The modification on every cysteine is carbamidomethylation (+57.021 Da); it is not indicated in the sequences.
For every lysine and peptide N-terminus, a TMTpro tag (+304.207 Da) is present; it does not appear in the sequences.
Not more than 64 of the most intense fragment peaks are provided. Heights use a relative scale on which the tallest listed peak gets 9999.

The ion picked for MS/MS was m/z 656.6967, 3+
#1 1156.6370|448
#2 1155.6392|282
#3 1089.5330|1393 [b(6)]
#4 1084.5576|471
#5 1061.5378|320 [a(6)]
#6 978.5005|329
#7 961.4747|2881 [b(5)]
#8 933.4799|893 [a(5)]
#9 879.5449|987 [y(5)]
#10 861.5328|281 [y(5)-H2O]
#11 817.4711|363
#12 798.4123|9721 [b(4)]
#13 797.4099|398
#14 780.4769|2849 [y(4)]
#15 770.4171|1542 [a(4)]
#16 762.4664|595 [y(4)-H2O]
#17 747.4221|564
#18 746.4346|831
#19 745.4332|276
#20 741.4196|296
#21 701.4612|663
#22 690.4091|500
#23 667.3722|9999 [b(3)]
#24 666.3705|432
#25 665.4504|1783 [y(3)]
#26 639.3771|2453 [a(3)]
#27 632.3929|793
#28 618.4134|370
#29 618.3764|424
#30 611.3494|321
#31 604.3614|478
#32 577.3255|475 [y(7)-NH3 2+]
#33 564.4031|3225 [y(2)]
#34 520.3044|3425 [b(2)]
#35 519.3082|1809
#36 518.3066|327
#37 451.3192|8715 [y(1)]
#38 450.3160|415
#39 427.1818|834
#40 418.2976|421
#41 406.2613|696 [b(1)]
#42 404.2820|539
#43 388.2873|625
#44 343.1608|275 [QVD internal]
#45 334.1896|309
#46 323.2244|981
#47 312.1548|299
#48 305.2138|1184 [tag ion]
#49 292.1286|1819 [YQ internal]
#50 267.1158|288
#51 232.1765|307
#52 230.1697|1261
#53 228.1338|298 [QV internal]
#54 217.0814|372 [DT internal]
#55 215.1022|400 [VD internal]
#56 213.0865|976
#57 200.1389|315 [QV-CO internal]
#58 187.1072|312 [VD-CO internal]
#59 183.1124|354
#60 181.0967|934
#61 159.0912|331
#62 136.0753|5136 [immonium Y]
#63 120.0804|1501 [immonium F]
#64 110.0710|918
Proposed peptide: TNFMYQVDTLK
Est. probability: 0.99
Monoisotopic mass: 1967.0683 Da
Precursor mass error: -0.0 ppm
Intensity explained: 76%
Bond coverage: 10 of 10
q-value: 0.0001
Source protein: Leucine-rich repeat flightless-interacting protein 1 (Lrrfip1, Q3UZ39)
Order taken from the database: none
Probably mixed in: VDINAPDVDVQGPDWHLK, 4+, precursor 657.36. Ions: b(2) = 519.3082, b(3) = 632.3929, y(3) = 701.4612, b(4) = 746.4346, b(5) = 817.4711, y(7) = 1156.6370

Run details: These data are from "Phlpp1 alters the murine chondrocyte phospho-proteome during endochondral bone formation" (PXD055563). The origin of the sample is Mus musculus. The sample: material: chondrocytes; extract: total protein (unenriched); fraction: 12. Digest: trypsin. The instrument in this experiment was Orbitrap Fusion Lumos.